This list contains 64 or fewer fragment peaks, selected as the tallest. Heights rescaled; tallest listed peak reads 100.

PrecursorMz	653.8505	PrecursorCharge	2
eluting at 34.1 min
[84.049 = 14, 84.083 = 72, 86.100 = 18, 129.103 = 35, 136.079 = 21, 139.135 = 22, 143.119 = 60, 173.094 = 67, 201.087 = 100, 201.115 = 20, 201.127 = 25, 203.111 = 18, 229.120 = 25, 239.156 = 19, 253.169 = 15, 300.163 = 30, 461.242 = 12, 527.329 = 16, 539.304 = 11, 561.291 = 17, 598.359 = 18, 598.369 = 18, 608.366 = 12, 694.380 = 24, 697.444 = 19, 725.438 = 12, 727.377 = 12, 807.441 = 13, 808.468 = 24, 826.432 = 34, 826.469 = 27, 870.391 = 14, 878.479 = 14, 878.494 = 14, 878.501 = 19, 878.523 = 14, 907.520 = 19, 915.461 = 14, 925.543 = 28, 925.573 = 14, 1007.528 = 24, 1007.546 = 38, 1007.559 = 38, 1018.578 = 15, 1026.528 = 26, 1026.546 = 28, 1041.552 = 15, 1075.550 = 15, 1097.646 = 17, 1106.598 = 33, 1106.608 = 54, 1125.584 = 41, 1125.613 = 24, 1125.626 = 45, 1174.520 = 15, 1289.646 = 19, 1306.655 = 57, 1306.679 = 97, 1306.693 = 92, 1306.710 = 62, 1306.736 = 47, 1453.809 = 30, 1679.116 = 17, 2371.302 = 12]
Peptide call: AEVEALREKVY, confident
Elemental formula: C58H95N15O19
Monoisotopic mass: 1305.6929 Da
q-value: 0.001
Protein: Retinoic acid receptor RXR-alpha (RXRA, P19793)
Position in protein: 387-397
Neutral mass: 1305.686 Da
Order taken from the database: A1-E2, A5-L6, R7-K9
Peak labels:
173.09	a2
201.09	b2
527.33	int. LREK
694.38	y5
878.50	y7
1007.55	y8
1026.55	b9
1106.61	y9
1125.63	b10
1306.69	precursor

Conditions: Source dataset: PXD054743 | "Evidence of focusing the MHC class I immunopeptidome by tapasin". Organism(s): Homo sapiens. Conditions of this sample: strain: LCL 721.220; material: B-lymphoblast cell line; genotype: HLA-B*44:02 with tapasin; extract: MHC class I immunoaffinity purified peptides, acid eluted; fraction: 3. Keep in mind that nobody digested this sample with a protease before measuring it. Run on TripleTOF 5600.